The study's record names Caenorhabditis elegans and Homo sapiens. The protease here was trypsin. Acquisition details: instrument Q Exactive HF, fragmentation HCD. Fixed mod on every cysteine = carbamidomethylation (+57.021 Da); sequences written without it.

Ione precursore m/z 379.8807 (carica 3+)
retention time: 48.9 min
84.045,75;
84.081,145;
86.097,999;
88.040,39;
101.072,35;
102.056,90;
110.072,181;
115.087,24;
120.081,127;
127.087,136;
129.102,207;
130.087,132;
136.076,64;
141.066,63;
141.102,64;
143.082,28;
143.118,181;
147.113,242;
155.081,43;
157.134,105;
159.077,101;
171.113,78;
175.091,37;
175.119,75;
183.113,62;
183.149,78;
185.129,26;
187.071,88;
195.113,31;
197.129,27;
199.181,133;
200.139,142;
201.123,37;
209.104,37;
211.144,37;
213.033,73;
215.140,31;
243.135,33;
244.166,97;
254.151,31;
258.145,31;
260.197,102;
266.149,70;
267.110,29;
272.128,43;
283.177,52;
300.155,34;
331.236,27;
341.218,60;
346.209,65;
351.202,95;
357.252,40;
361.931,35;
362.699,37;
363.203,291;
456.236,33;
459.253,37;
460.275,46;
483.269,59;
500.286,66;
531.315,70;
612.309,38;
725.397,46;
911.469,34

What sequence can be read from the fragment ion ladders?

The precursor's neutral mass is 1136.620 Da, given m/z 379.8807 and charge 3+.

For the y series, read from the C-terminus and start from water plus a proton (19.018):
y1 147.113: +128.095 = K
y3 346.209: +199.096 = maybe A + Q; order not shown
y4 483.269: +137.060 = H
y5 612.309: +129.040 = E
y6 725.397: +113.088 = L/I
y(n) 911.469: +186.072 = maybe W, or A + D, or E + G; order not shown
MH+ - last y ion: 226.16 = possibly L/I + L/I

That gives (226.16 Da)(186.072 Da)LEH(199.096 Da)K; these steps do not settle the rest. Each L may be isoleucine.

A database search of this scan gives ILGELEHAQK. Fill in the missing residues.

IL weighs 226.168, for the gap of 226.16.
GE weighs 186.064, for the gap of 186.072.
AQ weighs 199.096, for the gap of 199.096.
The peptide's calculated mass is 1136.619 Da.

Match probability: 0.99
Identified fragments: 86.097 (Imm-L/I), 363.203 (y6^2), 147.113 (y1), 129.102 (y1-H2O), 143.118 (int. LG-CO), 110.072 (Imm-H), 84.081 (Imm-K-NH3), 199.181 (a2), 130.087 (y1-NH3), 159.077 (int. GE-CO), 102.056 (Imm-E), 187.071 (int. GE), 171.113 (int. LG), 84.045 (Imm-E-H2O), 346.209 (y3), 483.269 (y4), 725.397 (y6), 612.309 (y5), 209.104 (int. HA), 101.072 (Imm-Q), 300.155 (int. LGE), 911.469 (y8), 456.236 (y8^2), 243.135 (int. EL), 215.140 (int. EL-CO), 258.145 (y2-NH3), 267.110 (int. EH)